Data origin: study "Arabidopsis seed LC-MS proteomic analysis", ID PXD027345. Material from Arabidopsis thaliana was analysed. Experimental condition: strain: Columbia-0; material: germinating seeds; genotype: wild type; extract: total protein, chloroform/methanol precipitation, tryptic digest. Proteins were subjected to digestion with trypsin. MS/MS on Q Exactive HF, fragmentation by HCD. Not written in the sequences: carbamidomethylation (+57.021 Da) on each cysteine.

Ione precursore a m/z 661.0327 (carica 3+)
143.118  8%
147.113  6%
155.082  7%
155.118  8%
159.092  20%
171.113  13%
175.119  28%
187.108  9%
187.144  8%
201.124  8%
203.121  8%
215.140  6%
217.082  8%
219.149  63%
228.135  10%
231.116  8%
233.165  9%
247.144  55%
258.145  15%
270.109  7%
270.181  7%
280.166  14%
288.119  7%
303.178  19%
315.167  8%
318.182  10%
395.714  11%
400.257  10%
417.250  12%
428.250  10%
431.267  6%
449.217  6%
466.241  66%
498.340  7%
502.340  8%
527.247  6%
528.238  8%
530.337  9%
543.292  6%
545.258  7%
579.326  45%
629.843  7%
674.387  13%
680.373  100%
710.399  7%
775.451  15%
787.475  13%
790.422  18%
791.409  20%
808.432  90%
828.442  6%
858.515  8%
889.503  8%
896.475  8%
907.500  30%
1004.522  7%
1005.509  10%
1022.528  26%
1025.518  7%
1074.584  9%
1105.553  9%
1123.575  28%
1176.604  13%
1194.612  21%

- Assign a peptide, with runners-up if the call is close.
    VFIGLSGLATDVQTLYQR, secure, 99%

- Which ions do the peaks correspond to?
  int IG-CO (143.118) | int IG (171.113) | y1 (175.119) | int TL-CO (187.144) | int LS (201.124) | int TL (215.140) | int TD (217.082) | a2 (219.149) | int VQ (228.135) | b2 (247.144) | int GLS (258.145) | int ATD-H2O (270.109) | int ATD (288.119) | y2 (303.178) | int GLSG (315.167) | int FIG (318.182) | y6-H2O++ (395.714) | b4 (417.250) | int FIGL (431.267) | y3-NH3 (449.217) | y3 (466.241) | a5 (502.340) | b5 (530.337) | y4 (579.326) | b7 (674.387) | y5 (680.373) | b8 (787.475) | y6-H2O (790.422) | y6-NH3 (791.409) | y6 (808.432) | b9 (858.515) | y7 (907.500) | y8-H2O (1004.522) | y8-NH3 (1005.509) | y8 (1022.528) | b11 (1074.584) | y9 (1123.575) | y10-H2O (1176.604) | y10 (1194.612)

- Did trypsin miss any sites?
  Count: 0.

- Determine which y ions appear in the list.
  y1, y2, y3, y4, y5, y6, y7, y8, y9 and y10.

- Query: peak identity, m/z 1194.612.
  What appears at m/z 1194.612 is y10, namely the last 10 residues (ATDVQTLYQR), charge 1+.

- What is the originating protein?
  Proteasome subunit beta type-3-A (PBC1, Q9XI05), residues 49 to 66; it is shared, with other genes numbering 1.